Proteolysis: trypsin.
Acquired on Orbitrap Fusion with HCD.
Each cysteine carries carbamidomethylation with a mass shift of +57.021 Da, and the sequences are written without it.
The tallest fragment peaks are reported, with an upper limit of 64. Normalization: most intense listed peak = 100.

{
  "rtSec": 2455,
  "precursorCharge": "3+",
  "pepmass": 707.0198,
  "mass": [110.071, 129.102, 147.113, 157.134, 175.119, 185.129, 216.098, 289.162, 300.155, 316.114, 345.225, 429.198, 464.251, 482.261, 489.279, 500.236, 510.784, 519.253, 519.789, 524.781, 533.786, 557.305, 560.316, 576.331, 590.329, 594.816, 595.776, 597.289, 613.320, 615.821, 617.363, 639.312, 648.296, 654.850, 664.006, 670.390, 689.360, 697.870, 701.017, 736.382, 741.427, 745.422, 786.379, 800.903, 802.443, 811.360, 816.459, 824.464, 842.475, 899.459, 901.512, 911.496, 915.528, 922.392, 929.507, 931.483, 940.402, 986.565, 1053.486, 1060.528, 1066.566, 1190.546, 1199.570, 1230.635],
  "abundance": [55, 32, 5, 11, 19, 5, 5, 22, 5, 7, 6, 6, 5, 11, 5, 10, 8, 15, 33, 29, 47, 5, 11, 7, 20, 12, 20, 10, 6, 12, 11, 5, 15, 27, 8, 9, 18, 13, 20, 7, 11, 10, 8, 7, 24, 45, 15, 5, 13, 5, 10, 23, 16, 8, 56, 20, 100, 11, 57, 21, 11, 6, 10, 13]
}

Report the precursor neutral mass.
The neutral mass is 2118.038 Da, from (m/z − 1.00728) × 3.

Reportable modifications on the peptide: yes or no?
Negative.

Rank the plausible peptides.
1. ERGITIATSHIEYETENR (near certain, 99%)

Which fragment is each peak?
- y7+, 940.402
- y8+, 1053.486
- b9+, 929.507
- imm. H, 110.071
- b10++, 533.786
- y6+, 811.360
- b10-H2O++, 524.781
- b12++, 654.850
- b9-H2O+, 911.496
- y2+, 289.162
- b11++, 590.329
- precursor-H2O+++, 701.017
- y9++, 595.776
- y1+, 175.119
- y4+, 519.253
- y5+, 648.296
- b8+, 842.475
- b7+, 741.427
- int(IA-CO), 157.134
- b10+, 1066.566
- a9+, 901.512
- b6+, 670.390
- y7-H2O+, 922.392
- y17+++, 664.006
- b13++, 736.382
- b14++, 800.903
- y9+, 1190.546
- b8-H2O+, 824.464
- int(IA), 185.129
- b5+, 557.305